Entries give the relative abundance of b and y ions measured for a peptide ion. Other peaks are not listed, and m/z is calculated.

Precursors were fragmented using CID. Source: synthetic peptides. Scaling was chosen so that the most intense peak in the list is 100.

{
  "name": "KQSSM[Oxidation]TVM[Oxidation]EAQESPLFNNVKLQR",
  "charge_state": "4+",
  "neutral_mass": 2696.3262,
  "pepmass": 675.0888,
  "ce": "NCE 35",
  "ions": [[257.16,1.0,"b2"],[322.22,2.0,"y5++"],[340.16,1.0,"b6++"],[344.19,1.0,"b3"],[389.69,6.0,"b7++"],[410.24,8.0,"y10+++"],[416.26,1.0,"y3"],[431.22,5.0,"b4"],[436.26,2.0,"y7++"],[439.25,3.0,"y11+++"],[463.21,8.0,"b8++"],[482.27,2.0,"y12+++"],[509.79,5.0,"y8++"],[524.95,11.0,"y13+++"],[527.73,10.0,"b9++"],[544.36,4.0,"y4"],[548.63,8.0,"y14+++"],[563.25,31.0,"b10++"],[566.34,2.0,"y9++"],[578.26,7.0,"b5"],[591.65,4.0,"y15+++"],[614.86,72.0,"y10++"],[627.28,20.0,"b11++"],[640.66,36.0,"y16+++"],[643.42,14.0,"y5"],[658.38,99.0,"y11++"],[679.31,4.0,"b6"],[691.80,21.0,"b12++"],[707.36,3.0,"y18+++"],[722.90,50.0,"y12++"],[735.32,20.0,"b13++"],[756.38,7.0,"y19+++"],[757.47,3.0,"y6"],[761.36,3.0,"b20+++"],[778.38,41.0,"b7"],[783.84,3.0,"b14++"],[785.39,2.0,"y20+++"],[786.93,100.0,"y13++"],[799.06,1.0,"b21+++"],[814.40,5.0,"y21+++"],[822.45,24.0,"y14++"],[840.38,1.0,"b15++"],[841.75,3.0,"b22+++"],[857.08,4.0,"y22+++"],[886.97,23.0,"y15++"],[913.92,1.0,"b16++"],[925.41,6.0,"b8"],[960.49,68.0,"y16++"],[1054.45,4.0,"b9"],[1125.49,6.0,"b10"],[1131.66,1.0,"y9"]]
}

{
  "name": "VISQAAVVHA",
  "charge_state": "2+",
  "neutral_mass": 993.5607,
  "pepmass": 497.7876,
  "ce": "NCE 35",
  "ions": [[213.16,27.0,"b2"],[227.11,12.0,"y2"],[300.19,5.0,"b3"],[326.18,10.0,"y3"],[391.71,27.0,"y8++"],[425.25,28.0,"y4"],[428.25,6.0,"b4"],[448.25,6.0,"y9++"],[453.26,38.0,"b9++"],[567.32,19.0,"y6"],[570.32,12.0,"b6"],[669.39,6.0,"b7"],[695.38,8.0,"y7"],[768.46,7.0,"b8"],[782.42,100.0,"y8"],[895.50,2.0,"y9"],[905.52,1.0,"b9"]]
}

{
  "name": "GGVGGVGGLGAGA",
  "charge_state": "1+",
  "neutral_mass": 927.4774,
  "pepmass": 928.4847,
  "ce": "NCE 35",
  "ions": [[275.14,1.0,"y4"],[328.16,8.0,"b5"],[388.22,4.0,"y5"],[427.23,6.0,"b6"],[445.24,9.0,"y6"],[484.25,14.0,"b7"],[502.26,55.0,"y7"],[541.27,6.0,"b8"],[601.33,15.0,"y8"],[654.36,38.0,"b9"],[658.35,74.0,"y9"],[711.38,20.0,"b10"],[715.37,2.0,"y10"],[782.42,100.0,"b11"],[814.44,37.0,"y11"],[839.44,44.0,"b12"],[871.46,2.0,"y12"]]
}

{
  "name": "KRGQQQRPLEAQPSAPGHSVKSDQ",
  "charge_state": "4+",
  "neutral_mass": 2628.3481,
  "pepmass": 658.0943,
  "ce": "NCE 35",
  "ions": [[349.14,1.0,"y3"],[400.70,10.0,"y7++"],[407.90,1.0,"b10+++"],[429.21,2.0,"y8++"],[431.58,4.0,"b11+++"],[441.75,6.0,"b7++"],[474.26,16.0,"b12+++"],[477.23,5.0,"y4"],[477.74,40.0,"y9++"],[506.61,2.0,"b13+++"],[513.25,6.0,"y10++"],[535.63,3.0,"b14+++"],[559.30,3.0,"b15+++"],[576.30,5.0,"y5"],[605.30,13.0,"y12++"],[611.34,6.0,"b10++"],[635.33,1.0,"y18+++"],[646.86,18.0,"b11++"],[663.33,5.0,"y6"],[685.36,8.0,"b19+++"],[710.89,70.0,"b12++"],[718.38,3.0,"b20+++"],[761.08,6.0,"b21+++"],[782.39,3.0,"y22+++"],[790.09,5.0,"b22+++"],[800.39,7.0,"y7"],[802.93,8.0,"b14++"],[825.91,4.0,"y16++"],[828.43,57.0,"b23+++"],[834.42,6.0,"y23+++"],[838.45,100.0,"b15++"],[857.41,7.0,"y8"],[874.43,2.0,"y17++"],[915.49,20.0,"b17++"],[954.46,22.0,"y9"],[984.02,2.0,"b18++"],[1025.50,3.0,"y10"],[1209.59,2.0,"y12"]]
}

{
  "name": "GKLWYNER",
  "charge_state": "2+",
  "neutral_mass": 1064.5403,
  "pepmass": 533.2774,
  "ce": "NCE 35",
  "ions": [[175.12,3.0,"y1"],[186.12,25.0,"b2"],[299.21,18.0,"b3"],[304.16,2.0,"y2"],[418.20,13.0,"y3"],[440.72,3.0,"y6++"],[485.29,15.0,"b4"],[504.77,7.0,"y7++"],[581.27,54.0,"y4"],[648.35,5.0,"b5"],[767.35,100.0,"y5"],[880.43,93.0,"y6"],[891.44,4.0,"b7"]]
}

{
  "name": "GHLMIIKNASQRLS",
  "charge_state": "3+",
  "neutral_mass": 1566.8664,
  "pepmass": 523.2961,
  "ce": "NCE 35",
  "ions": [[195.09,16.0,"b2"],[308.17,14.0,"b3"],[375.24,2.0,"y3"],[388.21,1.0,"y7++"],[439.21,13.0,"b4"],[452.25,10.0,"y8++"],[454.26,3.0,"b8++"],[489.78,4.0,"b9++"],[503.29,5.0,"y4"],[508.80,9.0,"y9++"],[552.30,8.0,"b5"],[565.34,13.0,"y10++"],[590.33,18.0,"y5"],[630.86,35.0,"y11++"],[661.36,12.0,"y6"],[665.38,17.0,"b6"],[675.38,2.0,"b12++"],[687.40,100.0,"y12++"],[731.92,16.0,"b13++"],[775.41,21.0,"y7"],[793.48,4.0,"b7"],[903.50,3.0,"y8"]]
}

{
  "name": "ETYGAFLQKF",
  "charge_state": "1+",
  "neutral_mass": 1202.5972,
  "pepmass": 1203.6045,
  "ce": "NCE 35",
  "ions": [[394.16,16.7,"b3"],[422.24,23.8,"y3"],[451.18,2.4,"b4"],[522.22,59.5,"b5"],[535.32,73.8,"y4"],[669.29,35.7,"b6"],[682.39,73.8,"y5"],[753.43,23.8,"y6"],[782.37,83.3,"b7"],[810.45,76.2,"y7"],[910.43,85.7,"b8"],[973.51,100.0,"y8"],[1038.53,64.3,"b9"],[1074.56,57.1,"y9"]]
}

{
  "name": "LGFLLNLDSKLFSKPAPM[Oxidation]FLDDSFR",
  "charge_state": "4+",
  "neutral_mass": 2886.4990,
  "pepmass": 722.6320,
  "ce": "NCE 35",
  "ions": [[318.18,8.0,"b3"],[376.68,3.0,"y6++"],[409.22,5.0,"y3"],[431.27,5.0,"b4"],[450.22,4.0,"y7++"],[524.25,9.0,"y4"],[544.35,8.0,"b5"],[551.32,9.0,"b10++"],[558.66,5.0,"b15+++"],[572.26,12.0,"y9++"],[582.34,1.0,"b16+++"],[596.30,2.0,"y15+++"],[607.86,11.0,"b11++"],[614.69,5.0,"b17+++"],[639.27,49.0,"y5"],[656.31,9.0,"y11++"],[658.39,9.0,"b6"],[663.70,16.0,"b18+++"],[668.01,22.0,"y17+++"],[681.40,10.0,"b12++"],[706.35,22.0,"y18+++"],[712.72,11.0,"b19+++"],[744.05,2.0,"y19+++"],[750.42,10.0,"b20+++"],[752.36,13.0,"y6"],[763.87,31.0,"y13++"],[771.48,3.0,"b7"],[782.06,46.0,"y20+++"],[788.96,8.0,"b14++"],[819.75,100.0,"y21+++"],[827.10,2.0,"b22+++"],[837.48,53.0,"b15++"],[857.45,42.0,"y22+++"],[873.00,9.0,"b16++"],[886.50,7.0,"b8"],[893.95,9.0,"y15++"],[899.43,15.0,"y7"],[906.47,51.0,"y23+++"],[921.53,2.0,"b17++"],[925.48,53.0,"y24+++"],[973.54,2.0,"b9"],[995.05,25.0,"b18++"],[1001.51,1.0,"y17++"],[1046.46,1.0,"y8"],[1068.58,21.0,"b19++"],[1101.63,10.0,"b10"],[1143.51,1.0,"y9"],[1214.55,4.0,"y10"],[1361.78,1.0,"b12"]]
}

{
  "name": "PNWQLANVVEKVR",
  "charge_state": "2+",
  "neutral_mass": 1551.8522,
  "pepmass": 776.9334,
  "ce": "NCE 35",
  "ions": [[274.19,3.0,"y2"],[398.18,18.0,"b3"],[402.28,20.0,"y3"],[422.26,2.0,"y7++"],[457.77,3.0,"y8++"],[514.32,4.0,"y9++"],[526.24,16.0,"b4"],[531.32,22.0,"y4"],[578.35,7.0,"y10++"],[630.39,31.0,"y5"],[639.32,20.0,"b5"],[640.34,6.0,"b11++"],[671.39,74.0,"y11++"],[689.88,4.0,"b12++"],[710.36,18.0,"b6"],[728.41,37.0,"y12++"],[729.46,20.0,"y6"],[824.40,7.0,"b7"],[843.50,53.0,"y7"],[914.54,100.0,"y8"],[923.47,15.0,"b8"],[1022.54,7.0,"b9"],[1027.63,80.0,"y9"],[1151.58,11.0,"b10"],[1155.68,42.0,"y10"],[1279.68,5.0,"b11"],[1341.76,21.0,"y11"],[1378.75,18.0,"b12"],[1455.81,2.0,"y12"]]
}

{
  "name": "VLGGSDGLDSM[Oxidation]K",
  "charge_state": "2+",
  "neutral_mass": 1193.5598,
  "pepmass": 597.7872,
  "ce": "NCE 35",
  "ions": [[213.16,14.0,"b2"],[270.18,2.0,"b3"],[381.18,6.0,"y3"],[414.23,1.0,"b5"],[491.71,16.0,"y10++"],[496.21,9.0,"y4"],[529.26,4.0,"b6"],[548.25,17.0,"y11++"],[609.29,2.0,"y5"],[666.31,9.0,"y6"],[699.37,4.0,"b8"],[781.34,9.0,"y7"],[814.39,5.0,"b9"],[868.37,6.0,"y8"],[925.39,7.0,"y9"],[982.41,100.0,"y10"],[1048.46,2.0,"b11"],[1095.50,2.0,"y11"]]
}

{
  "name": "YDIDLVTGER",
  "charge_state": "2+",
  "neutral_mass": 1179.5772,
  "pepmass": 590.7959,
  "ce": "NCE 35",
  "ions": [[175.12,5.0,"y1"],[279.10,29.0,"b2"],[304.16,5.0,"y2"],[361.18,34.0,"y3"],[392.18,13.0,"b3"],[395.21,7.0,"y7++"],[451.75,9.0,"y8++"],[462.23,86.0,"y4"],[507.21,30.0,"b4"],[509.26,7.0,"y9++"],[561.30,100.0,"y5"],[620.29,36.0,"b5"],[674.38,53.0,"y6"],[719.36,37.0,"b6"],[789.41,65.0,"y7"],[820.41,17.0,"b7"],[877.43,4.0,"b8"],[902.49,53.0,"y8"],[1006.47,7.0,"b9"],[1017.52,6.0,"y9"]]
}

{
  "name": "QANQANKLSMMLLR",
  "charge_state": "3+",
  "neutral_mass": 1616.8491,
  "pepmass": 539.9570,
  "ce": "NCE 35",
  "ions": [[175.12,5.4,"y1"],[201.15,2.7,"y3++"],[288.20,16.2,"y2"],[314.15,5.4,"b3"],[332.19,8.1,"y5++"],[375.70,5.4,"y6++"],[378.19,5.4,"b7++"],[401.29,40.6,"y3"],[432.25,10.8,"y7++"],[434.74,13.5,"b8++"],[442.20,2.7,"b4"],[478.25,18.9,"b9++"],[496.29,18.9,"y8++"],[513.24,8.1,"b5"],[532.33,67.6,"y4"],[553.31,13.5,"y9++"],[588.83,24.3,"y10++"],[609.29,18.9,"b11++"],[627.28,5.4,"b6"],[652.86,10.8,"y11++"],[663.37,62.2,"y5"],[665.83,10.8,"b12++"],[709.88,54.1,"y12++"],[722.38,5.4,"b13++"],[745.40,10.8,"y13++"],[750.40,100.0,"y6"],[755.38,5.4,"b7"],[863.48,18.9,"y7"]]
}

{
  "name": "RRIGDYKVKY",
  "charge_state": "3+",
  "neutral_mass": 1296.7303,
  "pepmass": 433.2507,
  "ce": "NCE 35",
  "ions": [[182.08,26.3,"y1"],[299.67,100.0,"b5++"],[310.18,21.1,"y2"],[350.71,15.8,"y5++"],[409.24,10.5,"y3"],[426.29,5.3,"b3"],[445.25,57.9,"b7++"],[494.79,57.9,"b8++"],[558.84,68.4,"b9++"],[598.34,10.5,"b5"],[700.40,10.5,"y5"]]
}

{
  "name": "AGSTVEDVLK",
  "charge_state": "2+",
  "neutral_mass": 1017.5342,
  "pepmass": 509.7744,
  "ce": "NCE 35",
  "ions": [[216.10,9.1,"b3"],[260.20,12.1,"y2"],[317.15,6.1,"b4"],[359.27,9.1,"y3"],[402.23,6.1,"y7++"],[416.21,27.3,"b5"],[445.75,33.3,"y8++"],[474.29,21.2,"y4"],[545.26,6.1,"b6"],[603.33,100.0,"y5"],[660.28,6.1,"b7"],[702.40,60.6,"y6"],[759.35,9.1,"b8"],[803.45,27.3,"y7"],[872.44,18.2,"b9"],[890.48,18.2,"y8"],[947.50,3.0,"y9"]]
}